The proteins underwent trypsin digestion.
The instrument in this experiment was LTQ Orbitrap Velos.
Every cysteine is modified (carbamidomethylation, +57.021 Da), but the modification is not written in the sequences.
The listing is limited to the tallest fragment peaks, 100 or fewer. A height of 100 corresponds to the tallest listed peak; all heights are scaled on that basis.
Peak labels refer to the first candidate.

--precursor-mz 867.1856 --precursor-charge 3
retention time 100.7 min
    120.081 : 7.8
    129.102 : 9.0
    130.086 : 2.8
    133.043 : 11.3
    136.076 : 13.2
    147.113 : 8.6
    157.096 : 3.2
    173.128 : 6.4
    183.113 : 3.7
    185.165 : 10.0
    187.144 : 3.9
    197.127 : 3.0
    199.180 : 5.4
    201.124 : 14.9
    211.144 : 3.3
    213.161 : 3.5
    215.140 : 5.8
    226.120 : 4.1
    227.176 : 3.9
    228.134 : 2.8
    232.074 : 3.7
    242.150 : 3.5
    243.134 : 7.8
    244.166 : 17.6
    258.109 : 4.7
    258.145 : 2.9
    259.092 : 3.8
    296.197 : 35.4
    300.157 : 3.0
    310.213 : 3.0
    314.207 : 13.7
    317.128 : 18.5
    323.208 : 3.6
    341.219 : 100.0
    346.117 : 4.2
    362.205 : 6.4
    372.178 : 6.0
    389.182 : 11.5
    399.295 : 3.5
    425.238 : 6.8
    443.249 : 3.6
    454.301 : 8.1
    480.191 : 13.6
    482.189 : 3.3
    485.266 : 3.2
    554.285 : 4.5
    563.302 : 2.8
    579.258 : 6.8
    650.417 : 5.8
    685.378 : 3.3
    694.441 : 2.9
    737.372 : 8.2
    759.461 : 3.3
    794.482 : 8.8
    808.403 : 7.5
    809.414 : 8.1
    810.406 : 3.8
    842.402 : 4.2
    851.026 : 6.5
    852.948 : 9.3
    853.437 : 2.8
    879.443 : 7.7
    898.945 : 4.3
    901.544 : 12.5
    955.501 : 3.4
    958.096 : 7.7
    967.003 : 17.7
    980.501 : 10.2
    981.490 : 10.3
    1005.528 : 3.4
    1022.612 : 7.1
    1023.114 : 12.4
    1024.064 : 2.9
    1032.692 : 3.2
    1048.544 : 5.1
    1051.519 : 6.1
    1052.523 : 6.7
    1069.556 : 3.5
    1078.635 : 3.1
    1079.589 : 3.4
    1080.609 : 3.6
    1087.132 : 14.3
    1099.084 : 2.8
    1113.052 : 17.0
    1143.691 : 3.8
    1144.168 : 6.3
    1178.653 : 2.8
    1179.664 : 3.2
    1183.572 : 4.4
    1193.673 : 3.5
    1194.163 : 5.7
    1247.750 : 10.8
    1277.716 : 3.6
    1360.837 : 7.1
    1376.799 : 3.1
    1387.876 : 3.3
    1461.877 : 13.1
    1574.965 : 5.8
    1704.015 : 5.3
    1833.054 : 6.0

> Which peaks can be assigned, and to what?
147.113 -> y1 +K, 244.166 -> y2 +P, 341.219 -> y3 +P, 454.301 -> y4 +L, 650.417 -> y6 +PV, 1032.692 -> y9 +LRL, 1387.876 -> y12 +NQL, 694.441 -> y12 2+, 794.482 -> y14 2+ +AE, 851.026 -> y15 2+ +L, 901.544 -> y16 2+ +T, 958.096 -> y17 2+ +L, 1022.612 -> y18 2+ +E, 1087.132 -> y19 2+ +E, 201.124 -> b2 +LS, 314.207 -> b3 +L, 685.378 -> b6 +LEE, 129.102 -> y1-H2O, 130.086 -> y1-NH3, 323.208 -> y3-H2O, 183.113 -> b2-H2O, 296.197 -> b3-H2O, 173.128 -> a2, 310.213 -> LPV internal, 372.178 -> LEE internal, 443.249 -> SLLE internal, 1023.114 -> y18 2+ isotope

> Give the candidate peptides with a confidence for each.
LSLLEELTLAENQLLRLPVLPPK [99%]

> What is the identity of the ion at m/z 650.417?
The ion y6 accounts for m/z 650.417: the last 6 residues (PVLPPK), charge 1+.

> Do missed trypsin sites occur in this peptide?
Missed after R16; count 1.

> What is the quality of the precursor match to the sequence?
The computed m/z is 867.1860; the error is therefore -0.4 ppm.

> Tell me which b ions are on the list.
b2, b3 and b6.